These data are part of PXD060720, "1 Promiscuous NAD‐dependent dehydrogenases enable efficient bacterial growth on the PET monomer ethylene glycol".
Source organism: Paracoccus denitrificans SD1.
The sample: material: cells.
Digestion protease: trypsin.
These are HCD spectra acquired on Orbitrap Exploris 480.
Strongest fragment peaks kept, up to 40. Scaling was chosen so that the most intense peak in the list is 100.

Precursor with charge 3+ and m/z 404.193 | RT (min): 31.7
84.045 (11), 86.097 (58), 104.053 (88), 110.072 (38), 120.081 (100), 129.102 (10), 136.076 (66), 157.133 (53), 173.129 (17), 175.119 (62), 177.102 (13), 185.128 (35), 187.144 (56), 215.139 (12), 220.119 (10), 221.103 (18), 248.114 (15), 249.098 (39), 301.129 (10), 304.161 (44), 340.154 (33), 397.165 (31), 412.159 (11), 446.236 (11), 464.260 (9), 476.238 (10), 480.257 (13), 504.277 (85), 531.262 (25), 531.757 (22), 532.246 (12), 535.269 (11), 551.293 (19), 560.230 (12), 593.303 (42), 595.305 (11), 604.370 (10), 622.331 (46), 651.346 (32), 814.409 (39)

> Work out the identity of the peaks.
m/z 120.081: imm. F
m/z 104.053: imm. M
m/z 504.277: y4
m/z 136.076: imm. Y
m/z 175.119: y1
m/z 304.161: y2
m/z 814.409: y6
m/z 110.072: imm. H
m/z 651.346: y5
m/z 397.165: b3
m/z 531.262: y8-H2O(2+)
m/z 531.757: y8-NH3(2+)
m/z 560.230: b4
m/z 84.045: imm. E-H2O
m/z 301.129: internal HY
m/z 476.238: y7(2+)

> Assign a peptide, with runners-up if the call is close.
1. MQHYFTVER, 99%

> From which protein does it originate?
Citramalate synthase (Pden_4062, A1B9D4), residues 397 to 405.

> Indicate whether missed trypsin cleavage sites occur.
No missed cleavages.